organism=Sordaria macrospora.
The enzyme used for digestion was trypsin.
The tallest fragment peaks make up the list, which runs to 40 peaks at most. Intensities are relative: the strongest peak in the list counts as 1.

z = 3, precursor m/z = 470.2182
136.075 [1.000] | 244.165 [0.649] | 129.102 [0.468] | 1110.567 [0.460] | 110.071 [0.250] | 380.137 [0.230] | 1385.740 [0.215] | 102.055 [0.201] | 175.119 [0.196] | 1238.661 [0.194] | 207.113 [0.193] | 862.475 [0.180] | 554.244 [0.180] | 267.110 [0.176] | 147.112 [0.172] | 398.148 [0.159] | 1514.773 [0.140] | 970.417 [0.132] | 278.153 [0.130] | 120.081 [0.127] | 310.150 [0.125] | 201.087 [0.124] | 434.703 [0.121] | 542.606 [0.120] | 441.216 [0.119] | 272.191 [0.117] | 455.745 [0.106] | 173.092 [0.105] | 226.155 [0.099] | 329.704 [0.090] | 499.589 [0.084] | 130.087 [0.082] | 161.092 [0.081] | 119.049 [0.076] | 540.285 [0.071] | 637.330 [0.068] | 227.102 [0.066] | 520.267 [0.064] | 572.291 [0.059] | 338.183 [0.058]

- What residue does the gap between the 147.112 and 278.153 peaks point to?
  The separation is 131.041, consistent with methionine (M) at residue mass 131.040.

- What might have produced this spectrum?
  TSLHDGEEVYMK [secure]

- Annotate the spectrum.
  102.055 E immonium, 110.071 H immonium, 129.102 y1-18, 130.087 y1-17, 136.075 Y immonium, 147.112 y1, 161.092 a2, 278.153 y2, 338.183 internal SLH, 441.216 y3, 540.285 y4, 554.244 y9(2+), 970.417 y8